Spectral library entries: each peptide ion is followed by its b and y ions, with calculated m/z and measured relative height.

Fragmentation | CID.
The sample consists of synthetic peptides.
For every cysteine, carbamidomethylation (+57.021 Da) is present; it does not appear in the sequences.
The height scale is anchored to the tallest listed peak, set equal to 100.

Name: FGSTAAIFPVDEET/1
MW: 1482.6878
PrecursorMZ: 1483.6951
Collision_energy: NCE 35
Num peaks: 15
648.335 4 b(7)
689.299 61 y(6)
795.404 16 b(8)
836.367 100 y(7)
892.456 2 b(9)
949.451 10 y(8)
991.525 10 b(10)
1020.488 9 y(9)
1091.526 4 y(10)
1106.552 9 b(11)
1192.573 3 y(11)
1235.594 13 b(12)
1279.605 4 y(12)
1336.627 4 y(13)
1364.637 31 b(13)

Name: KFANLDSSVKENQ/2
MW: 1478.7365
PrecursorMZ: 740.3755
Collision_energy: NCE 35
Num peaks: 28
261.119 9 y(2)
276.171 7 b(2)
345.184 4 b(6)++
347.208 7 b(3)
390.162 7 y(3)
461.251 4 b(4)
481.751 2 b(9)++
518.257 50 y(4)
574.335 20 b(5)
602.794 7 y(11)++
610.320 26 b(11)++
617.325 17 y(5)
667.341 96 b(12)++
676.328 41 y(12)++
689.362 74 b(6)
704.357 22 y(6)
776.394 15 b(7)
791.389 76 y(7)
863.426 13 b(8)
906.416 57 y(8)
962.494 100 b(9)
1019.500 20 y(9)
1090.589 46 b(10)
1133.543 17 y(10)
1204.580 30 y(11)
1219.632 22 b(11)
1333.675 13 b(12)
1351.649 28 y(12)

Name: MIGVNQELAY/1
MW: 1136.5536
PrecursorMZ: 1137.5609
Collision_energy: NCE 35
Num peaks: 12
401.222 1 b(4)
495.245 2 y(4)
515.265 3 b(5)
623.304 6 y(5)
643.323 8 b(6)
737.346 16 y(6)
772.366 27 b(7)
836.415 3 y(7)
885.450 44 b(8)
893.436 14 y(8)
956.487 100 b(9)
1006.520 4 y(9)

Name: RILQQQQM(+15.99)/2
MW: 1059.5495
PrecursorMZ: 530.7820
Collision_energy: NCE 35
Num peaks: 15
166.053 21 y(1)
270.192 15 b(2)
294.112 32 y(2)
320.200 2 b(5)++
383.277 100 b(3)
384.230 26 b(6)++
422.170 24 y(3)
448.259 16 b(7)++
511.335 92 b(4)
550.229 36 y(4)
639.394 60 b(5)
678.288 57 y(5)
767.452 70 b(6)
791.372 17 y(6)
895.511 72 b(7)

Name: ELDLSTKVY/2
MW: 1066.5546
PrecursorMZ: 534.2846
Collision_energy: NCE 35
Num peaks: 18
182.081 80 y(1)
243.134 8 b(2)
281.150 27 y(2)
358.161 8 b(3)
394.213 2 b(7)++
409.245 18 y(3)
413.221 3 y(7)++
443.748 27 b(8)++
469.763 2 y(8)++
471.245 10 b(4)
510.292 36 y(4)
558.277 4 b(5)
597.324 88 y(5)
659.325 4 b(6)
710.408 16 y(6)
787.420 22 b(7)
825.435 33 y(7)
886.488 100 b(8)

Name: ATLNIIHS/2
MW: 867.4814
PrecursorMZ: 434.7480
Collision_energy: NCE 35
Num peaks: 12
173.092 30 b(2)
243.109 18 y(2)
348.706 40 y(6)++
356.193 58 y(3)
382.227 20 b(7)++
399.229 18 y(7)++
400.219 20 b(4)
469.277 22 y(4)
513.303 27 b(5)
583.320 60 y(5)
626.387 10 b(6)
696.404 100 y(6)

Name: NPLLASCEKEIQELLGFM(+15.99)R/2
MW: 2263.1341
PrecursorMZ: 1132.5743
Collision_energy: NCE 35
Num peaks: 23
526.244 67 y(4)
639.328 33 y(5)
752.412 67 y(6)
881.455 67 y(7)
885.413 33 b(8)
913.942 33 y(15)++
970.484 100 y(16)++
1009.514 100 y(8)
1027.026 67 y(17)++
1075.553 100 y(18)++
1122.598 67 y(9)
1142.551 67 b(10)
1251.640 100 y(10)
1255.635 100 b(11)
1379.735 100 y(11)
1383.694 33 b(12)
1508.778 33 y(12)
1512.736 67 b(13)
1625.820 67 b(14)
1668.808 33 y(13)
1738.904 100 b(15)
1755.840 100 y(14)
1826.878 67 y(15)

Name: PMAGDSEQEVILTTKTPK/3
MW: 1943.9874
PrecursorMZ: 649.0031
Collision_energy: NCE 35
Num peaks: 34
229.101 4 b(2)
244.166 3 y(2)
287.682 1 y(5)++
300.138 3 b(3)
345.213 6 y(3)
357.159 1 b(4)
394.747 2 y(7)++
451.289 5 y(8)++
472.186 5 b(5)
473.308 6 y(4)
500.824 3 y(9)++
559.218 4 b(6)
565.345 5 y(10)++
574.356 8 y(5)
629.374 13 y(11)++
675.404 10 y(6)
688.261 4 b(7)
693.896 3 y(12)++
737.412 12 y(13)++
788.488 12 y(7)
794.925 8 y(14)++
800.898 5 b(15)++
816.319 6 b(8)
823.436 20 y(15)++
851.422 14 b(16)++
858.954 100 y(16)++
899.948 4 b(17)++
901.572 11 y(8)
924.475 25 y(17)++
945.362 6 b(9)
1000.640 3 y(9)
1044.430 5 b(10)
1129.683 1 y(10)
1157.514 2 b(11)

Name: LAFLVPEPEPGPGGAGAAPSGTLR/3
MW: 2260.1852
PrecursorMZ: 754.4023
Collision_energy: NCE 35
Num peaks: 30
315.682 5 y(6)++
332.197 4 b(3)
351.201 1 y(7)++
386.719 16 y(8)++
389.251 1 y(3)
415.230 1 y(9)++
445.281 7 b(4)
446.272 3 y(4)
533.304 4 y(5)
544.349 34 b(5)
556.296 4 y(13)++
630.357 42 y(6)
633.333 21 y(15)++
641.402 2 b(6)
697.855 3 y(16)++
701.394 20 y(7)
746.381 10 y(17)++
770.445 5 b(7)
772.431 23 y(8)
810.902 2 y(18)++
829.453 14 y(9)
859.429 100 y(19)++
900.490 2 y(10)
957.511 15 y(11)
965.505 2 y(21)++
996.540 10 b(9)
1150.614 2 b(11)
1247.667 9 b(12)
1265.660 2 y(15)
1361.710 1 b(14)

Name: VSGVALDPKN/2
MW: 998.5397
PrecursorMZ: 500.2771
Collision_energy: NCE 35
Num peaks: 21
187.108 11 b(2)
244.129 11 b(3)
261.156 4 y(2)
293.663 2 y(5)++
329.182 4 y(6)++
343.198 29 b(4)
358.208 65 y(3)
407.227 11 y(8)++
414.235 28 b(5)
434.250 29 b(9)++
450.743 12 y(9)++
473.235 59 y(4)
527.319 37 b(6)
586.320 49 y(5)
642.346 62 b(7)
657.357 100 y(6)
739.398 2 b(8)
756.425 6 y(7)
813.446 37 y(8)
867.493 26 b(9)
900.479 12 y(9)

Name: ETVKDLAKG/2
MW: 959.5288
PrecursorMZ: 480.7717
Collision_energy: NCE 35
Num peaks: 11
204.134 29 y(2)
275.171 14 y(3)
365.727 14 y(7)++
388.255 100 y(4)
416.250 43 y(8)++
458.261 29 b(4)
503.282 29 y(5)
573.288 43 b(5)
631.377 29 y(6)
730.446 29 y(7)
757.409 43 b(7)

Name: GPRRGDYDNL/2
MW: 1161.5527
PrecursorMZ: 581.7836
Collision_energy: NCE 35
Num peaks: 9
311.183 2 b(3)
320.170 21 b(6)++
401.701 1 b(7)++
459.215 100 b(8)++
467.284 4 b(4)
504.746 2 y(8)++
516.236 21 b(9)++
524.235 2 y(4)
639.262 3 y(5)

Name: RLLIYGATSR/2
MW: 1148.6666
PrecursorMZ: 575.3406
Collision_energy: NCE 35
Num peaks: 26
175.119 24 y(1)
262.151 8 y(2)
270.192 8 b(2)
327.664 8 y(6)++
330.216 4 b(5)++
358.726 4 b(6)++
363.199 8 y(3)
383.277 16 b(3)
384.206 4 y(7)++
394.245 4 b(7)++
434.236 8 y(4)
440.748 8 y(8)++
444.769 28 b(8)++
488.285 20 b(9)++
491.257 28 y(5)
496.361 44 b(4)
497.290 12 y(9)++
654.321 44 y(6)
659.424 32 b(5)
716.445 24 b(6)
767.405 32 y(7)
787.482 52 b(7)
880.489 60 y(8)
888.530 36 b(8)
975.562 52 b(9)
993.573 100 y(9)

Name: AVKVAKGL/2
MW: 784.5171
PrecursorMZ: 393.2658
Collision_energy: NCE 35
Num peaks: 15
132.102 1 y(1)
171.113 6 b(2)
189.123 6 y(2)
235.160 2 b(5)++
299.208 16 b(3)
308.213 58 y(6)++
317.218 6 y(3)
327.719 8 b(7)++
357.747 7 y(7)++
388.255 100 y(4)
398.276 4 b(4)
469.313 5 b(5)
487.324 27 y(5)
597.408 8 b(6)
615.419 24 y(6)